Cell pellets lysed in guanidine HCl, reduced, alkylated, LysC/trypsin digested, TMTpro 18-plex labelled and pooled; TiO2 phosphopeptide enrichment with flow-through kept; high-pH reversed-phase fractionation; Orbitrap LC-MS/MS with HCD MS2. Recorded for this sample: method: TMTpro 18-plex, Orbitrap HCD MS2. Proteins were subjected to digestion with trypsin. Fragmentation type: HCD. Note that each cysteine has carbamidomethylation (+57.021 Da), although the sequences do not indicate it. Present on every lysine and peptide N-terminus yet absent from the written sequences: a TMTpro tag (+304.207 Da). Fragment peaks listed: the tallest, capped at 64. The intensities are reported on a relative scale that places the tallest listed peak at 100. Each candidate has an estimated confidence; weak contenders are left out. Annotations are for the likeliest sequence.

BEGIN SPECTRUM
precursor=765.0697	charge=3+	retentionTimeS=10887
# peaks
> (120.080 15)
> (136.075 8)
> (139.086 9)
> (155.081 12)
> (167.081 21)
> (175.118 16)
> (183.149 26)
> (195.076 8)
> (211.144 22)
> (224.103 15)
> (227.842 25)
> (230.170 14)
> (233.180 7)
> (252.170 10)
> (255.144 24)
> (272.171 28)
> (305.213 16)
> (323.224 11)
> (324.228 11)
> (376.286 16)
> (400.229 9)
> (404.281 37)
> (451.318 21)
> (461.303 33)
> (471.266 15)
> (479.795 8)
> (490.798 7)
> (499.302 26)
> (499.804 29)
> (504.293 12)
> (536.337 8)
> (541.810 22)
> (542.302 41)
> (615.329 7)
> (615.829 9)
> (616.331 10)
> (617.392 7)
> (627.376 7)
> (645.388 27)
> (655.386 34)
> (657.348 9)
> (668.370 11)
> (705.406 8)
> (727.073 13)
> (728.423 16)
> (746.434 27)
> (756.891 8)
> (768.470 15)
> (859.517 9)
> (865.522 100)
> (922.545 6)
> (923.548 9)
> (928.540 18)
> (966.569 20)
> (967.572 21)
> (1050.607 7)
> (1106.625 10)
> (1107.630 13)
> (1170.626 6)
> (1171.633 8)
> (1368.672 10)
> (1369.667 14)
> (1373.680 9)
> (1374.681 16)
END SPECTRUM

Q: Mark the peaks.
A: int. GP at 155.081, y1 at 175.118, int. PL-CO at 183.149, int. PL at 211.144, y2-NH3 at 255.144, y2 at 272.171, cleaved tag at 305.213, int. PLL at 324.228, a1 at 376.286, y3 at 400.229, b1 at 404.281, b2 at 461.303, y4 at 471.266, y5 at 542.302, a4 at 617.392, b4-H2O at 627.376, b4 at 645.388, y6 at 655.386, b5-H2O at 728.423, b5 at 746.434, y7 at 768.470, b6 at 859.517, y8 at 865.522, b7-H3PO4 at 928.540, y9 at 966.569, y9 M+1 at 967.572, y11-CH4SO at 1106.625, y11-CH4SO M+1 at 1107.630, y11 at 1170.626, y11 M+1 at 1171.633

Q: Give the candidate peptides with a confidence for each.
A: VGPSTLS(ph)PGM(ox)TPLLAAQPR
How sure: 98%
Other candidates: none

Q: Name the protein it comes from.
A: Sal-like protein 4 (SALL4, Q9UJQ4), residues 846 to 864.

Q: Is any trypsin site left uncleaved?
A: No site was missed.

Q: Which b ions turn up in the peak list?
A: b1, b2, b4, b5 and b6.

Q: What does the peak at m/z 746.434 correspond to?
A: mz=746.434; ion=b5; description=the first 5 residues (VGPST), charge 1+